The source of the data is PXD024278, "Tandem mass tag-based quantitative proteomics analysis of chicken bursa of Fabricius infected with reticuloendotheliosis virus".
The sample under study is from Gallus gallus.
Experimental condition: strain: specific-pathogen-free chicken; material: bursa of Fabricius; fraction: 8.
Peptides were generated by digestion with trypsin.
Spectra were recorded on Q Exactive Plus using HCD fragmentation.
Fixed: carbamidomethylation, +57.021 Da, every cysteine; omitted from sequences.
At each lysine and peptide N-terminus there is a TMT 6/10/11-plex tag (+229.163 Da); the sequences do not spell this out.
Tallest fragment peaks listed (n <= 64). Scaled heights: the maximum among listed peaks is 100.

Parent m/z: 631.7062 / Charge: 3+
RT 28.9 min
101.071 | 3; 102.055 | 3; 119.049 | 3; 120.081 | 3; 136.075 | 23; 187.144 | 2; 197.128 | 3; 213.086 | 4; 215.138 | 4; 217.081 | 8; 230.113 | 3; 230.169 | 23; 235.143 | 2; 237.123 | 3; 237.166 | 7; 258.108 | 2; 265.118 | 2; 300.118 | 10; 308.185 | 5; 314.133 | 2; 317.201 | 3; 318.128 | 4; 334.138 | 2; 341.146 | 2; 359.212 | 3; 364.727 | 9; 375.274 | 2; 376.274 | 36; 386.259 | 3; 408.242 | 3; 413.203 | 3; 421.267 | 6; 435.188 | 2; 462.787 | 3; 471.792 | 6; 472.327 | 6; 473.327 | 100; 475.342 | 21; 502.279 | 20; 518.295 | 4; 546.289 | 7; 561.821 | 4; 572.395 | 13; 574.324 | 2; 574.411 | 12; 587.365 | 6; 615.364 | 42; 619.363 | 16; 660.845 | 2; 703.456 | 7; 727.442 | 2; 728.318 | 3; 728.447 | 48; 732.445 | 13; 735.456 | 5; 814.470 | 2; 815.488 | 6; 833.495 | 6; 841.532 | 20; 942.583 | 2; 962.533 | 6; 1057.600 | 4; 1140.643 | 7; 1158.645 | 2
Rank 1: SANILLTDTYVPK
How sure: confident
Error: -3.0 ppm
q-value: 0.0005
Organism: Gallus gallus
Precursor neutral mass: 1892.097 Da
Marked peaks:
mz,ion
473.327,y2
728.447,b5
615.364,b4
376.274,y1
136.075,Y immonium
230.169,intact tag
841.532,b6
502.279,b3
572.395,y3
300.118,internal TDT-H2O
217.081,internal TD
1140.643,b9-H2O
237.166,y2++
587.365,a4
735.456,y4
1057.600,b8
215.138,internal LT
318.128,internal TDT
237.123,internal TY-CO
197.128,internal VP
317.201,b1
265.118,internal TY
574.324,y8-H2O++
187.144,internal LT-CO
1158.645,b9
942.583,b7